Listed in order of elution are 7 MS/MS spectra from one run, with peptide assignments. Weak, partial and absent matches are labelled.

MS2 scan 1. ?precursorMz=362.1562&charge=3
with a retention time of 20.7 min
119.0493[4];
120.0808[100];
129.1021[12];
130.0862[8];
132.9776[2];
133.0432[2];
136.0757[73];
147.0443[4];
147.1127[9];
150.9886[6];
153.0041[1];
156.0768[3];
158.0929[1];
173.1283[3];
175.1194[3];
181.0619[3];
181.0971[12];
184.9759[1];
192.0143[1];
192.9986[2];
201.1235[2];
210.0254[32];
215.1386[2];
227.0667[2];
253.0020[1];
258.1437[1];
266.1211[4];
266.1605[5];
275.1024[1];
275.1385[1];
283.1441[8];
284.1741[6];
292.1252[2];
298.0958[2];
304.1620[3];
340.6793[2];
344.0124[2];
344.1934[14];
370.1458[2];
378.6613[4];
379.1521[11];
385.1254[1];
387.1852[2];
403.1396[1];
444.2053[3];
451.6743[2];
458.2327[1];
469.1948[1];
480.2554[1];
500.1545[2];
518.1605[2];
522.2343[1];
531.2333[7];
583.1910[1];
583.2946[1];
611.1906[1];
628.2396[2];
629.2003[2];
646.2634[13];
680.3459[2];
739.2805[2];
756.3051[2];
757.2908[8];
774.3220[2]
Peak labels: 120.0808: Imm-F | 129.1021: y(1)-H2O | 130.0862: y(1)-NH3 | 133.0432: Imm-C(cam) | 136.0757: Imm-Y | 147.1127: y(1) | 266.1211: y(4)^2 | 266.1605: y(2)-H2O | 283.1441: a(2) | 284.1741: y(2) | 298.0958: C[Carbamidomethyl]H internal | 378.6613: y(6)-H2O^2 | 379.1521: y(6)-NH3^2 | 444.2053: y(3) | 469.1948: y(7)^2 | 500.1545: DSC[Carbamidomethyl]H internal | 531.2333: y(4) | 646.2634: y(5) | 756.3051: y(6)-H2O | 757.2908: y(6)-NH3 | 774.3220: y(6)
Proposed peptide: FYQDSC[Carbamidomethyl]HK
Posterior probability: 99%
Close rivals: n/a
Formula: C47H65N13O15S; Calculated mass: 1083.4444 Da; Explained intensity: 67%; Cleavages seen: 7 of 7; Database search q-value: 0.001

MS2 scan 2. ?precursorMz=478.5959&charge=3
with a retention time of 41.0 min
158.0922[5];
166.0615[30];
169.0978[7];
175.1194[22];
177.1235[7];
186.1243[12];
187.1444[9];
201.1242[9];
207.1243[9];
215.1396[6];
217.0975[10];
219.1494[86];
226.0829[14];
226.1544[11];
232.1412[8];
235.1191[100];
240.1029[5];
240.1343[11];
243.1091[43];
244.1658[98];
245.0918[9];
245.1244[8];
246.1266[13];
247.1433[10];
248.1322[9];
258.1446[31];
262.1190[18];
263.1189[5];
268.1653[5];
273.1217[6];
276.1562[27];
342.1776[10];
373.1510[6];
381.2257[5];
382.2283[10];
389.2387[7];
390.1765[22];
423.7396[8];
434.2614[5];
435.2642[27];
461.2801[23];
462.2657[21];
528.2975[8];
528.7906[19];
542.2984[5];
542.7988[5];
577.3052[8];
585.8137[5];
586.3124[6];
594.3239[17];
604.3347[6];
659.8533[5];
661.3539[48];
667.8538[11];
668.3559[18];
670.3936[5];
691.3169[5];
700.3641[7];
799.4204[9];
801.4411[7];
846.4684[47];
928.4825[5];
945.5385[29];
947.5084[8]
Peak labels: 219.1494: a(2) | 247.1433: b(2) | 258.1446: y(2)-H2O | 273.1217: GNT internal | 276.1562: y(2) | 342.1776: NQV internal | 389.2387: y(3) | 390.1765: FNQ internal | 423.7396: y(7)^2 | 528.2975: y(9)-H2O^2 | 528.7906: y(9)-NH3^2 | 585.8137: y(10)-NH3^2 | 586.3124: y(5)-H2O | 594.3239: y(10)^2 | 604.3347: y(5) | 661.3539: y(6) | 667.8538: y(11)^2 | 846.4684: y(7) | 945.5385: y(8)
Proposed peptide: VFNQVK[Carbamidomethyl]GNTLEK
Posterior probability: 90%
Close rivals: n/a
Formula: C63H104N18O20; Calculated mass: 1432.7674 Da; Explained intensity: 37%; Cleavages seen: 8 of 11; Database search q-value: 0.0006

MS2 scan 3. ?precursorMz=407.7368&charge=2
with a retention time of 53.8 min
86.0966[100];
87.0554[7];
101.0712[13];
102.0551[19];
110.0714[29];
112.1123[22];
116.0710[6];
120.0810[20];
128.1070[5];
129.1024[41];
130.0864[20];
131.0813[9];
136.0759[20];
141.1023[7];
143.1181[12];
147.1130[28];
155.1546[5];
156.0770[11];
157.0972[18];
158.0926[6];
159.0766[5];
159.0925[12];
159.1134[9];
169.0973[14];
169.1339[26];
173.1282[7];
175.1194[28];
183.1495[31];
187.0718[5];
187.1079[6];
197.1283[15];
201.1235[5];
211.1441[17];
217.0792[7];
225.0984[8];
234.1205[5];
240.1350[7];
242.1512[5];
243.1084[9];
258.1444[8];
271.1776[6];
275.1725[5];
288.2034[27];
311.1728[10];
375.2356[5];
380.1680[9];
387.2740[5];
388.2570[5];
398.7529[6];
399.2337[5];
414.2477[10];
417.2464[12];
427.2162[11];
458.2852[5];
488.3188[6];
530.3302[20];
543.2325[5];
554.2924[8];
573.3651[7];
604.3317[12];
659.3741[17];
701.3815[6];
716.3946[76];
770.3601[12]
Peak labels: 86.0966: Imm-L/I | 101.0712: Imm-Q | 102.0551: Imm-E | 112.1123: a(1) | 129.1024: y(1)-H2O | 130.0864: y(1)-NH3 | 147.1130: y(1) | 183.1495: a(2) | 211.1441: b(2) | 258.1444: y(2)-NH3 | 275.1725: y(2) | 388.2570: y(3) | 427.2162: b(4) | 604.3317: y(5)
Proposed peptide: [Delta:H(2)C(2)]-IASELQK
Posterior probability: 35%
Close rivals: n/a

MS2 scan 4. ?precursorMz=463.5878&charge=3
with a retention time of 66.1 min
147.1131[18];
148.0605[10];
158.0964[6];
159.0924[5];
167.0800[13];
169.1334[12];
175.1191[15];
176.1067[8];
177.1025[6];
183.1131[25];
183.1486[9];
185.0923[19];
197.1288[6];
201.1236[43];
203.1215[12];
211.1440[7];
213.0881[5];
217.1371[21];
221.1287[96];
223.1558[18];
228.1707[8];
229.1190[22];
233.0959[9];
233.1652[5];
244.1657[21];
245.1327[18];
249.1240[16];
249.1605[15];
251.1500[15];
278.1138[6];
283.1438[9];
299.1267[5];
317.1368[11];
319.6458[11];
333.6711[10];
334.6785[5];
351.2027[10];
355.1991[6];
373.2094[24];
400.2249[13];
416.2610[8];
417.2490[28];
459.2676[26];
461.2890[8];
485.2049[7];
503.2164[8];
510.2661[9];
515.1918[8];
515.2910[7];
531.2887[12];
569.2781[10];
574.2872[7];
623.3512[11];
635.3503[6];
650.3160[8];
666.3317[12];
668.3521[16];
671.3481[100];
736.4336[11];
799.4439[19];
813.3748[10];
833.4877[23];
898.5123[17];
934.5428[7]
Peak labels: 175.1191: y(1) | 223.1558: a(2) | 251.1500: b(2) | 334.6785: y(5)^2 | 416.2610: y(3) | 531.2887: y(4) | 668.3521: y(5)
Proposed peptide: HLLDQLHDQLR via the M+1 peak
Posterior probability: 80%
Close rivals: n/a

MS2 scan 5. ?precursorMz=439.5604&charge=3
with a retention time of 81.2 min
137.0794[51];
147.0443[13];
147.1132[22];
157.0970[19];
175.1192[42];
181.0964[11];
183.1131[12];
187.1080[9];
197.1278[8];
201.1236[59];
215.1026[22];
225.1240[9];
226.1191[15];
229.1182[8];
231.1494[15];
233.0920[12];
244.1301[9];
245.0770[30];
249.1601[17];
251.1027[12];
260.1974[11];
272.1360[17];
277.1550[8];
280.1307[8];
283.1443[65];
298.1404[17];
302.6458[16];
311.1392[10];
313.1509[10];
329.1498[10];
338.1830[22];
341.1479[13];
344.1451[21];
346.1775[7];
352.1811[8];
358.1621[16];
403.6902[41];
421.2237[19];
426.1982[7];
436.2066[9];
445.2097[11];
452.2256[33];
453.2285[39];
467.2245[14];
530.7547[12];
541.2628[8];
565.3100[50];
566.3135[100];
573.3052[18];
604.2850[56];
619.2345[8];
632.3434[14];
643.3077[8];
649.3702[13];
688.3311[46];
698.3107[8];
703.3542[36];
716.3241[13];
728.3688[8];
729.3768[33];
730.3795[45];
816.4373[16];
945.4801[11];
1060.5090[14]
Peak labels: 157.0970: b(2) | 175.1192: y(1) | 302.6458: y(4)^2 | 338.1830: y(2) | 352.1811: y(5)^2 | 467.2245: y(3) | 530.7547: y(8)^2 | 604.2850: y(4) | 703.3542: y(5) | 816.4373: y(6) | 945.4801: y(7) | 1060.5090: y(8)
Proposed peptide: GVVDELVHEYR via the M+1 peak
Posterior probability: 99%
Close rivals: n/a
Formula: C58H90N16O19; Calculated mass: 1314.6568 Da; Explained intensity: 20%; Cleavages seen: 9 of 10; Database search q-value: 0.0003

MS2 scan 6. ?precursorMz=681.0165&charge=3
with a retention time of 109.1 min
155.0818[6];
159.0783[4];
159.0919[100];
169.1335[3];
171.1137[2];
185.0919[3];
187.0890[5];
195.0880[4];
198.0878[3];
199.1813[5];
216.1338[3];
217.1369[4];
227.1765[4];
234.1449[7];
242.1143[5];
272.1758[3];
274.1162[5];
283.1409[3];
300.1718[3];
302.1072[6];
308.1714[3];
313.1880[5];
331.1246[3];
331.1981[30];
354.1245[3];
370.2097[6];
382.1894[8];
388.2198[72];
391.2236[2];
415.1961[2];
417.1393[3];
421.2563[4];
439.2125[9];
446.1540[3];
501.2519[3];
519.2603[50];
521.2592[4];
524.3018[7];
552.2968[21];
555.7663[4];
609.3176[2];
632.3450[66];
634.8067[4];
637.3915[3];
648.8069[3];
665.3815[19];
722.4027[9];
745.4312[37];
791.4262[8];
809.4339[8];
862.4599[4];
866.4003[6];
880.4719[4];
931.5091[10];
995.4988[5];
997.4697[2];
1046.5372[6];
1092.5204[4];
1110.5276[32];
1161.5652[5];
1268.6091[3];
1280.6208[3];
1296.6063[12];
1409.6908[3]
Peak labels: 155.0818: GP internal | 159.0783: SA internal | 159.0919: Imm-W | 171.1137: GL internal | 185.0919: PS internal | 195.0880: HG internal | 199.1813: LL-CO internal | 216.1338: y(2)-H2O | 217.1369: a(2) | 227.1765: LL internal | 234.1449: y(2) | 242.1143: GPS internal | 272.1758: WL-CO internal | 300.1718: WL internal | 308.1714: HGL internal | 313.1880: y(3)-H2O | 331.1246: GSAD internal | 331.1981: y(3) | 370.2097: y(4)-H2O | 382.1894: b(3) | 388.2198: y(4) | 415.1961: DWL internal | 417.1393: DDW internal | 421.2563: HGLL internal | 439.2125: b(4) | 501.2519: y(5)-H2O | 519.2603: y(5) | 524.3018: a(5) | 552.2968: b(5) | 555.7663: b(11)^2 | 632.3450: y(6) | 648.8069: b(12)^2 | 665.3815: b(6) | 722.4027: b(7) | 745.4312: y(7) | 791.4262: b(8)-H2O | 809.4339: b(8) | 862.4599: b(9)-H2O | 880.4719: b(9) | 931.5091: y(8) | 995.4988: b(10) | 1046.5372: y(9) | 1092.5204: b(11)-H2O | 1110.5276: b(11) | 1161.5652: y(10) | 1268.6091: a(12) | 1296.6063: b(12) | 1409.6908: b(13)
Proposed peptide: LMHGLLGSADDWLLMGPSK
Posterior probability: 99%
Close rivals: n/a
Formula: C91H145N23O26S2; Calculated mass: 2040.0173 Da; Explained intensity: 91%; Cleavages seen: 15 of 18; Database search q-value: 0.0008

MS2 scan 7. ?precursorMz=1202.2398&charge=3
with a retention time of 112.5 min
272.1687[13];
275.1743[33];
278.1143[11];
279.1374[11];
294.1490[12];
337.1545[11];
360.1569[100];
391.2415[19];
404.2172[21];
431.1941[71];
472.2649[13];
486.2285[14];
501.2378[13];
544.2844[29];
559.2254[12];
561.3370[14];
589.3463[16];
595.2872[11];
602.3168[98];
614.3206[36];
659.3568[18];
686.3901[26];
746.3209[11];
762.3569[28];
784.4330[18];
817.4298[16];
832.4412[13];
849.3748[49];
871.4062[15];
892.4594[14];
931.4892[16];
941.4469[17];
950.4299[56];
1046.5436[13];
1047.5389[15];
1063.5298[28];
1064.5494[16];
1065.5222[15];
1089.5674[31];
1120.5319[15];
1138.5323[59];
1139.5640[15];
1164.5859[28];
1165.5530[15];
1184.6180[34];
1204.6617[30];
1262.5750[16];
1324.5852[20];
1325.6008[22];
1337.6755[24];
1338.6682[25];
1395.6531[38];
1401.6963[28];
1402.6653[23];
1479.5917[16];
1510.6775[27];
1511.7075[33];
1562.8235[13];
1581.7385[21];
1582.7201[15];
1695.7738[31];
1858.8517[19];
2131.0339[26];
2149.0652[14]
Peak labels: 275.1743: y(3) | 360.1569: PFD internal | 404.2172: y(4) | 431.1941: PFDA internal | 544.2844: PFDAL internal | 589.3463: b(6) | 602.3168: y(6) | 762.3569: y(7) | 832.4412: b(8) | 849.3748: y(8) | 950.4299: y(9) | 1047.5389: b(20)^2 | 1063.5298: y(10) | 1089.5674: b(11) | 1164.5859: y(11) | 1184.6180: b(12)-H2O | 1262.5750: b(24)-NH3^2 | 1324.5852: y(12) | 1395.6531: y(13) | 1510.6775: y(14) | 1695.7738: y(16)
Proposed peptide: TGLFGLKN[Deamidated]GAEIPFDALYNADAC[Carbamidomethyl]TLTSC[Carbamidomethyl]PTEAGK via the M+1 peak
Posterior probability: 90%
Close rivals: n/a
Formula: C157H243N39O54S2; Calculated mass: 3602.6909 Da; Explained intensity: 49%; Cleavages seen: 15 of 33

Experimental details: Sample species: Bombyx mori. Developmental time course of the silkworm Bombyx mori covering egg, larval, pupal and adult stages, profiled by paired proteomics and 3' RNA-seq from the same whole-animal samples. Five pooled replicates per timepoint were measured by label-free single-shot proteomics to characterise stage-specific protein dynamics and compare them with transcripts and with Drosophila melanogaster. The sample: material: whole animal; time: egg, freshly laid (white); stage: egg. Peptides were generated by digestion with trypsin. Instrument: Orbitrap Exploris 480 (fragmentation by HCD).